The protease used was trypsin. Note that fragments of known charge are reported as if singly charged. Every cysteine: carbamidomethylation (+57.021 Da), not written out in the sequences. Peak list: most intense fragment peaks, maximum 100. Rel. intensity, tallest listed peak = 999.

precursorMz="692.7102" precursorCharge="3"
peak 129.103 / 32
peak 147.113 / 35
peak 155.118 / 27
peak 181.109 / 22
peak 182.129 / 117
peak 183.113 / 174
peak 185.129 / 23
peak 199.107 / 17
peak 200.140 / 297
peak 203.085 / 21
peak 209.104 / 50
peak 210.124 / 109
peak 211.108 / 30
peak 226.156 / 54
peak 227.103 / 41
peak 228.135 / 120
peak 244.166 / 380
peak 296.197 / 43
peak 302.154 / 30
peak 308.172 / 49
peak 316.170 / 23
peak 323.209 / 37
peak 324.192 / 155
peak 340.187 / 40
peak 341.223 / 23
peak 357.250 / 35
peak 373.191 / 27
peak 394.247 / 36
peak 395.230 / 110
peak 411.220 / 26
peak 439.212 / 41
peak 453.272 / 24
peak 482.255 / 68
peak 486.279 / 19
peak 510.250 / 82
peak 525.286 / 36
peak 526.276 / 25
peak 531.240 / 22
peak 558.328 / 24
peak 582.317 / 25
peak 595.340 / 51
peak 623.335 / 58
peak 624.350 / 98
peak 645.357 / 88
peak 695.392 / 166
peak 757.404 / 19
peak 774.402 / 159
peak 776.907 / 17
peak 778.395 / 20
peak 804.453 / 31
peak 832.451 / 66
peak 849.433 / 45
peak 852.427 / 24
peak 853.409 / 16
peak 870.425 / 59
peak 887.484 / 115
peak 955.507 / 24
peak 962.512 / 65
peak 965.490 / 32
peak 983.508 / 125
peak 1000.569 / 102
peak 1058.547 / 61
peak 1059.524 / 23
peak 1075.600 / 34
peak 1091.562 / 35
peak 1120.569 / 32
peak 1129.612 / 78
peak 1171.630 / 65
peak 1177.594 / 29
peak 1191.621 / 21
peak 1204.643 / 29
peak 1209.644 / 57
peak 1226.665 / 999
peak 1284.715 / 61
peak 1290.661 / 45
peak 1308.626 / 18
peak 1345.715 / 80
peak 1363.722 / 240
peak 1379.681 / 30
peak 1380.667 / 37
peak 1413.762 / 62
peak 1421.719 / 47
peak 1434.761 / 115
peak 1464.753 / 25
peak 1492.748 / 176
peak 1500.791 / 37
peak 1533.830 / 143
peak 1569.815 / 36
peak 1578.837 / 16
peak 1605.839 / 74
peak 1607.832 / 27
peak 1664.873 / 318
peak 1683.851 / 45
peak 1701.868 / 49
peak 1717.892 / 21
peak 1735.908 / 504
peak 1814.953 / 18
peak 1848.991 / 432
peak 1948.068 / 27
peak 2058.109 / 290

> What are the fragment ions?
mz,ion
147.113,y1
244.166,y2
357.250,y3
558.328,y5
645.357,y6
774.402,y7
887.484,y8
1000.569,y9
1129.612,y10
1226.665,y11
1363.722,y12
1434.761,y13
1533.830,y14
1664.873,y15
1735.908,y16
1848.991,y17
1948.068,y18
228.135,b2
341.223,b3
1605.839,b15
129.103,y1-18
226.156,y2-18
1209.644,y11-17
1345.715,y12-18
1717.892,y16-18
210.124,b2-18
211.108,b2-17
323.209,b3-18
324.192,b3-17
394.247,b4-18
395.230,b4-17
525.286,b5-18
624.350,b6-18
695.392,b7-18
832.451,b8-18
1058.547,b10-18
1059.524,b10-17
1171.630,b11-18
1284.715,b12-18
1413.762,b13-18
1500.791,b14-18
1701.868,b16-18
1814.953,b17-18
200.140,a2
181.109,int(AH-28)
185.129,int(IA)
199.107,int(PE-28)
203.085,int(AM)
209.104,int(AH)
227.103,int(PE)
302.154,int(AMV)
308.172,int(VAH)
316.170,int(IAM)
340.187,int(PEL)
373.191,int(AMVA)
439.212,int(MVAH)
453.272,int(PELI)
582.317,int(PELIE)

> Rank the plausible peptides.
QVIAMVAHPELIESSNLPK (confident, 99%)

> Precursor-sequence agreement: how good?
The error is +0.1 ppm relative to the theoretical m/z of 692.7101.

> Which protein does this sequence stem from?
alanine transaminase (LOC113498369, A0A7E5W0R8, Trichoplusia ni), residues 134 to 152.

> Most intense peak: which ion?
mz=1226.665; ion=y11; description=the last 11 residues (PELIESSNLPK), charge 1+

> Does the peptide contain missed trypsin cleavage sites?
Missed sites: 0.